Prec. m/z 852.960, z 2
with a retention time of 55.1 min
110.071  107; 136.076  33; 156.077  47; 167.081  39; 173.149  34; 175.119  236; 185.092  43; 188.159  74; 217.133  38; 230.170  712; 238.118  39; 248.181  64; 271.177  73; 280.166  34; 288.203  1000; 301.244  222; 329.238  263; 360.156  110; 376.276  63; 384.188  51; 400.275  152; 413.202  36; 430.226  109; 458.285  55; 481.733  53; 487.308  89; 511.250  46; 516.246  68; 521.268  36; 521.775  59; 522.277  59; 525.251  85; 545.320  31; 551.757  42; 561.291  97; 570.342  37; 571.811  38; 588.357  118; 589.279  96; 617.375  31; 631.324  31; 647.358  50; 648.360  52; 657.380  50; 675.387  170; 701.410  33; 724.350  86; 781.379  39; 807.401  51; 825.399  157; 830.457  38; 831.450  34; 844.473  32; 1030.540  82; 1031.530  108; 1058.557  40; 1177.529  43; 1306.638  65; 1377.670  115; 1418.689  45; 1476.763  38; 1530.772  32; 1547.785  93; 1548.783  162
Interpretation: [+229.1629]-VASTSPGTQPFDIR
Match confidence: 0.99
Molecular formula: C72[13C]4H122N19[15N]O24
Theoretical neutral mass: 1703.9045 Da
Intensity explained: 56%
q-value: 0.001
From protein: E3 ubiquitin-protein ligase TM129 (Tmem129, Q8K304)
Peak labels: y2 (288.203), whole tag (230.170), b1 (329.238), y1 (175.119), a1 (301.244), b5 (675.387), b2 (400.275), b4 (588.357), int. PFD (360.156), b3 (487.308), y9 (1030.540), y2-NH3 (271.177), int. PGTQ (384.188), b5-H2O (657.380), y5 (647.358), int. SP (185.092), b9 (1058.557), int. SP-H2O (167.081), b4-H2O (570.342)

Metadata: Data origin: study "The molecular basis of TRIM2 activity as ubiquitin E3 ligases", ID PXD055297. Species listed for the study: Homo sapiens and Mus musculus. Conditions of this sample: method: TMT isobaric labelling, high pH reversed-phase fractionation, nanoLC-MS/MS DDA; fraction: fraction 10. The protease here was trypsin. Precursor fragmentation: HCD.